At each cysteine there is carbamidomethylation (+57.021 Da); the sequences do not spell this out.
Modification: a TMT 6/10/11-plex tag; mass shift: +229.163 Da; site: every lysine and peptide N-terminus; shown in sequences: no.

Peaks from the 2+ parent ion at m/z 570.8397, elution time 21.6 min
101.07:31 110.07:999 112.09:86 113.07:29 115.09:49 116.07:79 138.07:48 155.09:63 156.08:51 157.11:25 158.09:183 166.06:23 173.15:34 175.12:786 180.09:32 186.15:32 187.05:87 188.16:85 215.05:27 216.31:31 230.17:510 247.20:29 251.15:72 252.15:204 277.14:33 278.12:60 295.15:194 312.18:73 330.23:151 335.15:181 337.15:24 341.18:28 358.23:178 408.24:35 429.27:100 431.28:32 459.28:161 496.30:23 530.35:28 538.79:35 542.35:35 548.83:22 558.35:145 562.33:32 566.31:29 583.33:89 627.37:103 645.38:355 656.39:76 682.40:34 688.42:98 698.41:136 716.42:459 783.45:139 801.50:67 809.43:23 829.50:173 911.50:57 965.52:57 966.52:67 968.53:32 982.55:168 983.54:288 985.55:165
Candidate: QTVSALHR (almost certain)
PTMs: only the fixed ones; Elemental formula: C46[13C]4H86N15[15N]O14; Theoretical neutral mass: 1139.6614 Da; Precursor error: +3.0 ppm; Explained intensity: 70%; Bond coverage: 7 of 7; Specificity: one end was not made by the enzyme; Order taken from the database: none
Explained peaks: 101.07: Imm-Q, 110.07: Imm-H, 112.09: Imm-R-NH3, 157.11: y1-H2O, 158.09: y1-NH3, 175.12: y1, 230.17: whole tag, 251.15: LH internal, 295.15: y2-NH3, 312.18: y2, 330.23: a1, 358.23: b1, 408.24: y3-NH3, 431.28: a2, 459.28: b2, 496.30: y4, 530.35: a3, 558.35: b3, 562.33: precursor-NH3++, 566.31: y5-NH3, 583.33: y5, 627.37: b4-H2O, 645.38: b4, 682.40: y6, 688.42: a5, 698.41: b5-H2O, 716.42: b5, 783.45: y7, 801.50: a6, 829.50: b6

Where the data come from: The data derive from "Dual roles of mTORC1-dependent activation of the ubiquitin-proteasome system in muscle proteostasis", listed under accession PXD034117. The sample was taken from Mus musculus. The sample: material: skeletal muscle. Proteolysis was carried out with trypsin. Spectrometer: Q Exactive HF.